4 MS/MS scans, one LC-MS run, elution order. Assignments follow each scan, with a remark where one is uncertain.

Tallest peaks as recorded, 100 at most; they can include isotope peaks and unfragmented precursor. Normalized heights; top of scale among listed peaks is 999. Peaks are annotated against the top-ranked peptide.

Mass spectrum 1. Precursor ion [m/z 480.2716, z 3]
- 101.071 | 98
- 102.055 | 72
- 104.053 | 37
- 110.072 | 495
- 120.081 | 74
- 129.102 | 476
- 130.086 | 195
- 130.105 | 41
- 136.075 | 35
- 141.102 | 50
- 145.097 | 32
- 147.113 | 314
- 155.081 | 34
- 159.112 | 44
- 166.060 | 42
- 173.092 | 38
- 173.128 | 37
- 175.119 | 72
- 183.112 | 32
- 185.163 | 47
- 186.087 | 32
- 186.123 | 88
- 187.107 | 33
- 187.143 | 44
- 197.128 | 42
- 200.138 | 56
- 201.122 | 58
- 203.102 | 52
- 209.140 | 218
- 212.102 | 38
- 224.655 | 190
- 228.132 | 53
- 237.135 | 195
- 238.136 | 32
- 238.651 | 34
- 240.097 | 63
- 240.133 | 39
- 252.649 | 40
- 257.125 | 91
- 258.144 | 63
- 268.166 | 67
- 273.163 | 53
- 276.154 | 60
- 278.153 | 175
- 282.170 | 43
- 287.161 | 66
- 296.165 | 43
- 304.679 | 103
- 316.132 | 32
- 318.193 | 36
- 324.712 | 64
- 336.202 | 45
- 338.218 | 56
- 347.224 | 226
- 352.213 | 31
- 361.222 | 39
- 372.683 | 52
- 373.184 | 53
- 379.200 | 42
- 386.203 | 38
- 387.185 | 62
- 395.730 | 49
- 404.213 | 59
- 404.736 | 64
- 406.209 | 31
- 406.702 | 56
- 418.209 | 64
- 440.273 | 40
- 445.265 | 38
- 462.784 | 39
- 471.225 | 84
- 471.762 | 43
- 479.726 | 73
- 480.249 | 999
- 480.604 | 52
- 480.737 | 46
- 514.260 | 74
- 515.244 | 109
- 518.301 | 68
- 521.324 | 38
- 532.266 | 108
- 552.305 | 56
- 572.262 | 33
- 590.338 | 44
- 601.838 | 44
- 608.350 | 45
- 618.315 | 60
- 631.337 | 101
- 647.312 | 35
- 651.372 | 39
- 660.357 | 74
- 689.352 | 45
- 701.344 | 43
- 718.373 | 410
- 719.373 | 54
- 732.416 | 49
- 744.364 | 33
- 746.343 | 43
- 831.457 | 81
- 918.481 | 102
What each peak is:
147.113  y1 +K
276.154  y2 +E
404.213  y3 +Q
532.266  y4 +Q
631.337  y5 +V
718.373  y6 +S
831.457  y7 +I
918.481  y8 +S
552.305  y9²⁺ +K[+57.0215]
601.838  y10²⁺ +V
651.372  y11²⁺ +V
237.135  b2 +HV
336.202  b3 +V
521.324  b4 +K[+57.0215]
608.350  b5 +S
304.679  b5²⁺
361.222  b6²⁺ +I
404.736  b7²⁺ +S
518.301  b9²⁺ +VQ
129.102  y1-H2O
130.086  y1-NH3
258.144  y2-H2O
386.203  y3-H2O
387.185  y3-NH3
514.260  y4-H2O
515.244  y4-NH3
701.344  y6-NH3
318.193  b3-H2O
252.649  b4-NH3²⁺
590.338  b5-H2O
296.165  b5-NH3²⁺
352.213  b6-H2O²⁺
395.730  b7-H2O²⁺
445.265  b8-H2O²⁺
209.140  a2
159.112  int SV-CO
173.128  int SI-CO
183.112  int SI-H2O
187.107  int SV
200.138  int VQ-CO
201.122  int SI
228.132  int VQ
257.125  int QQ
101.071  imm Q
102.055  imm E
110.072  imm H
130.105  y1-H2O isotope
238.136  b2 isotope
719.373  y6 isotope
ID: HVVK[+57.0215]SISVQQEK - 90%

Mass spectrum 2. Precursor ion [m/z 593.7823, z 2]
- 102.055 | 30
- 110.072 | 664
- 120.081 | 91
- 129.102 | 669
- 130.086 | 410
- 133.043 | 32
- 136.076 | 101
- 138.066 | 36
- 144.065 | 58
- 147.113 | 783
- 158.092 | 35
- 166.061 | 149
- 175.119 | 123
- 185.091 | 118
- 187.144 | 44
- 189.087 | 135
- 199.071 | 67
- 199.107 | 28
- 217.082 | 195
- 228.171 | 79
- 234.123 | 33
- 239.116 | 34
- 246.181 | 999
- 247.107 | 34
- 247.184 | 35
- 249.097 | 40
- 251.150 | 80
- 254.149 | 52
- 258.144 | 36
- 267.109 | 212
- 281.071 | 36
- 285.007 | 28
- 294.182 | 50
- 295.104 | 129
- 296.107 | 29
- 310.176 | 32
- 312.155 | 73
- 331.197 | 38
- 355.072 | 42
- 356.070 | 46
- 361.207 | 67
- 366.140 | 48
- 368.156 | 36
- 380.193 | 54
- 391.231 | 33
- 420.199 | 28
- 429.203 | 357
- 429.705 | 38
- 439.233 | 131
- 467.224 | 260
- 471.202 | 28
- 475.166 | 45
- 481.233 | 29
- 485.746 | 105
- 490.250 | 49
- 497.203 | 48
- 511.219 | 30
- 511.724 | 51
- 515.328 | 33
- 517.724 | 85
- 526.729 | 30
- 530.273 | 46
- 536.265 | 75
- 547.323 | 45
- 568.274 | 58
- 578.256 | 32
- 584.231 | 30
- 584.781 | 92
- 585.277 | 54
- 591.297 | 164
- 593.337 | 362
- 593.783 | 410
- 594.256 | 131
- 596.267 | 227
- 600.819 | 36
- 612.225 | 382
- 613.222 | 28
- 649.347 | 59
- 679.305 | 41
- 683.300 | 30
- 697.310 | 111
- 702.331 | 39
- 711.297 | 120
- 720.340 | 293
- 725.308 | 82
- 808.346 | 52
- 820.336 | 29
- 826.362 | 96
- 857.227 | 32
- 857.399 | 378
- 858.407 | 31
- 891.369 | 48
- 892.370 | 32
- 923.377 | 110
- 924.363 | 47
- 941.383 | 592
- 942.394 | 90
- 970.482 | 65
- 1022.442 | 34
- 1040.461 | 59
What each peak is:
147.113  y1 +K
246.181  y2 +V
361.207  y3 +D
490.250  y4 +E
591.297  y5 +T
720.340  y6 +E
857.399  y7 +H
429.203  y7²⁺
970.482  y8 +L
485.746  y8²⁺
536.265  y9²⁺ +T
217.082  b2 +DT
467.224  b4 +LH
596.267  b5 +E
697.310  b6 +T
826.362  b7 +E
941.383  b8 +D
1040.461  b9 +V
129.102  y1-H2O
130.086  y1-NH3
228.171  y2-H2O
702.331  y6-H2O
420.199  y7-H2O²⁺
199.071  b2-H2O
312.155  b3-H2O
578.256  b5-H2O
679.305  b6-H2O
808.346  b7-H2O
923.377  b8-H2O
1022.442  b9-H2O
511.724  b9-H2O²⁺
189.087  a2
439.233  a4
568.274  a5
584.781  p-H2O²⁺
593.783  p²⁺
249.097  int HE-H2O
251.150  int LH
267.109  int HE
368.156  int HET
380.193  int LHE
475.166  int ETED
102.055  imm E
110.072  imm H
247.184  y2 isotope
429.705  y7²⁺ isotope
585.277  p-H2O²⁺ isotope
858.407  y7 isotope
942.394  b8 isotope
ID: DTLHETEDVK - 99%

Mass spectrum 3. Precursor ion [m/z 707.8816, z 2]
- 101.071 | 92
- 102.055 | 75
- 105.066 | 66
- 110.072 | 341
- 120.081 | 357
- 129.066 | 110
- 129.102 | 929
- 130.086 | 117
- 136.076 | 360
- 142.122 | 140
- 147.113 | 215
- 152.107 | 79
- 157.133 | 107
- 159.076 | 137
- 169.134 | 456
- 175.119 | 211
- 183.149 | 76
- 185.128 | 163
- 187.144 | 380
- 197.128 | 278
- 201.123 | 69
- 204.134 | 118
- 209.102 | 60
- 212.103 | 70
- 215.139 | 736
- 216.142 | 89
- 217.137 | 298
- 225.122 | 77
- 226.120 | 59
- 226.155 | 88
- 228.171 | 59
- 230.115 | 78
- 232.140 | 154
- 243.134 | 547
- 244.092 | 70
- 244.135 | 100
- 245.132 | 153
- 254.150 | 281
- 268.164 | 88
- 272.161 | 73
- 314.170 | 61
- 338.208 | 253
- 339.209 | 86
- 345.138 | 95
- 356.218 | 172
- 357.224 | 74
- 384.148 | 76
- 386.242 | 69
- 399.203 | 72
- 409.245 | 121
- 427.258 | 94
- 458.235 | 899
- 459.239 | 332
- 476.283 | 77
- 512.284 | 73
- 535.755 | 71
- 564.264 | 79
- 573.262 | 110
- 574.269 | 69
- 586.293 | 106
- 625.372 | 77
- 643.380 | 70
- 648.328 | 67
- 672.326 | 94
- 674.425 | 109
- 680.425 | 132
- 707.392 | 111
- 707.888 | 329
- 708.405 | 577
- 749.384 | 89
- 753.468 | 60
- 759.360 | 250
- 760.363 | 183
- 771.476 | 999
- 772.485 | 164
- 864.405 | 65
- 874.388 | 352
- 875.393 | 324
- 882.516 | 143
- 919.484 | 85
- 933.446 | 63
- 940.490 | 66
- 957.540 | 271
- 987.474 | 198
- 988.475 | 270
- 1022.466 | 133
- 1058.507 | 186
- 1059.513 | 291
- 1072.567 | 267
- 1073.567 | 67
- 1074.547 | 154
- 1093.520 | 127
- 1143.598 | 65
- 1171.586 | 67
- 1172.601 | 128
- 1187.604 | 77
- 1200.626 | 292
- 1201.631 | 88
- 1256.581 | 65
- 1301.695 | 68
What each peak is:
147.113  y1 +K
674.425  y6
771.476  y7 +P
386.242  y7²⁺
957.540  y9 +GT[+27.9949]
1072.567  y10 +D
1143.598  y11 +A
1200.626  y12 +G
215.139  b2 +LT
272.161  b3 +G
129.102  y1-H2O
130.086  y1-NH3
882.516  y8-H2O
197.128  b2-H2O
254.150  b3-H2O
187.144  a2
212.103  int TGA-H2O
230.115  int TGA
244.092  int GAD
345.138  int TGAD
399.203  int PPGF
512.284  int PPGFL
625.372  int PPGFLL
120.081  imm F
216.142  b2 isotope
772.485  y7 isotope
1073.567  y10 isotope
1201.631  y12 isotope
ID: LTGADGT[+27.9949]PPGFLLK - 90%

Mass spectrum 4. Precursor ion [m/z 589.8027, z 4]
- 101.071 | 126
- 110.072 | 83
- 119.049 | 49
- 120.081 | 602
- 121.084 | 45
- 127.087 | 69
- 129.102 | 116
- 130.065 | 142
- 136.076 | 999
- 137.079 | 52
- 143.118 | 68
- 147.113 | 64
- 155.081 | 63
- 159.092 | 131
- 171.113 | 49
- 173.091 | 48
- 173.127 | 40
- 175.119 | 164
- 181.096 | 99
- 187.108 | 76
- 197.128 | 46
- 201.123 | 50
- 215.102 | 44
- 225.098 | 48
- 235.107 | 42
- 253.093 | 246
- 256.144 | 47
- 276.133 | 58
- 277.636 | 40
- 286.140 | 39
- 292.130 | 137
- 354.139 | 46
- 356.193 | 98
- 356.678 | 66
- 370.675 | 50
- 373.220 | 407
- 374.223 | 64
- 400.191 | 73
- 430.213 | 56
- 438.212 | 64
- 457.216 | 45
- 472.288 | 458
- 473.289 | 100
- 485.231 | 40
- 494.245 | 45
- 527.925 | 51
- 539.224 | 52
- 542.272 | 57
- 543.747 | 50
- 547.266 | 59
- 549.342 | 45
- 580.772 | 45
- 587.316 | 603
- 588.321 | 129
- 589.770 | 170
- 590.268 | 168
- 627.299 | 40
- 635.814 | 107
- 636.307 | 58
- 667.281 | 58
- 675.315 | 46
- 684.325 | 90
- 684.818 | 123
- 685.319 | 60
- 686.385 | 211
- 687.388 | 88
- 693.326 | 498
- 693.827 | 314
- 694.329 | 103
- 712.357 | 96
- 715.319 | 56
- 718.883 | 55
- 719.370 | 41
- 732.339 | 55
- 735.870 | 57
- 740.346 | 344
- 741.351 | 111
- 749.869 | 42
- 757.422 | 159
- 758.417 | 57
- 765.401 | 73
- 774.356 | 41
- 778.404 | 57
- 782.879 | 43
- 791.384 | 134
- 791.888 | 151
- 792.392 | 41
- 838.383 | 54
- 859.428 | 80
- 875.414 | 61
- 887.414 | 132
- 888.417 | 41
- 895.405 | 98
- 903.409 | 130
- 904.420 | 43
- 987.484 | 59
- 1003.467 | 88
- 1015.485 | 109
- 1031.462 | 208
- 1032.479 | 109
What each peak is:
175.119  y1 +R
373.220  y3 +PT
472.288  y4 +V
587.316  y5 +D
686.385  y6 +V
757.422  y7 +A
253.093  b2 +DH
354.139  b3 +T
539.224  b5 +NA
667.281  b6 +Q
543.747  b9²⁺ +FK[+57.0215]S
635.814  b11²⁺ +LA
693.326  b12²⁺ +D
749.869  b13²⁺ +L
356.193  y3-NH3
627.299  b11-NH3²⁺
684.325  b12-H2O²⁺
684.818  b12-NH3²⁺
791.384  b14-H2O²⁺
791.888  b14-NH3²⁺
225.098  a2
143.118  int AV-CO
155.081  int TA-H2O
171.113  int AV
173.091  int TA
173.127  int SL-CO
187.108  int VD-CO
197.128  int VP
201.123  int SL
215.102  int VD
276.133  int QF
286.140  int AVD
101.071  imm Q
110.072  imm H
120.081  imm F
121.084  imm F isotope
374.223  y3 isotope
473.289  y4 isotope
588.321  y5 isotope
685.319  b12-NH3²⁺ isotope
687.388  y6 isotope
693.827  b12²⁺ isotope
694.329  b12²⁺ 2nd isotope
792.392  b14-NH3²⁺ isotope
ID: DHTNAQFK[+57.0215]SLADLTAVDVPTR - 70%

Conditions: Sample source (organism): Mus musculus. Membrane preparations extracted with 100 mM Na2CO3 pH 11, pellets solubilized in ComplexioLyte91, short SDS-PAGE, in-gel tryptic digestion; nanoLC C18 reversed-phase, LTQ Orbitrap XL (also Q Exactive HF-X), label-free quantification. Experimental condition: genotype: wild type; material: heart; extract: integral membrane fraction (carbonate-extracted); time: adult. Digestion of the proteins employed trypsin.